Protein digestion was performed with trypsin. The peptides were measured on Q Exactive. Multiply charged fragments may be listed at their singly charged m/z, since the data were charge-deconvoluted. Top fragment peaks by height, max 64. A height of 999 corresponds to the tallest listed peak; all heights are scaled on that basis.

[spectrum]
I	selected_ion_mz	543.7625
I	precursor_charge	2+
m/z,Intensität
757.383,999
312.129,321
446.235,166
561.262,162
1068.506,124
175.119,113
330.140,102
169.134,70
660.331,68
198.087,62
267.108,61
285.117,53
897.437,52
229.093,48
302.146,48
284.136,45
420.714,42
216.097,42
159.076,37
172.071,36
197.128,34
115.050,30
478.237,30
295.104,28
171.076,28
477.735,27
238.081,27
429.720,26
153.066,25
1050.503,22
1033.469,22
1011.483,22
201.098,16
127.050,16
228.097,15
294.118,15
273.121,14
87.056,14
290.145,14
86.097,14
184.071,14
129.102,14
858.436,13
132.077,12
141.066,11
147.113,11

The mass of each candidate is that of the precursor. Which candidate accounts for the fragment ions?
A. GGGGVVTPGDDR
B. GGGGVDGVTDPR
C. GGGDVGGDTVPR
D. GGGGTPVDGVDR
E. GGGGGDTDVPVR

Option D. Tally of matched b and y ions: 7 for A, 6 for B, 3 for C, 12 for D and 6 for E.

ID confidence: 99%
Assignments: a2 (87.056); b2 (115.050); int. GT-H2O (141.066); int. GT (159.076); int. PV-CO (169.134); b3 (172.071); y1 (175.119); int. PV (197.128); int. GGT-H2O (198.087); a4 (201.098); int. GGT (216.097); b4 (229.093); y2-NH3 (273.121); y2 (290.145); a5 (302.146); b5-H2O (312.129); b5 (330.140); y8-H2O^2 (420.714); y8^2 (429.720); y4 (446.235); y10-H2O^2 (477.735); y10-H2O^2 isotope (478.237); y5 (561.262); y6 (660.331); y7 (757.383); y8 (858.436); y9-H2O (897.437); y11-H2O (1011.483)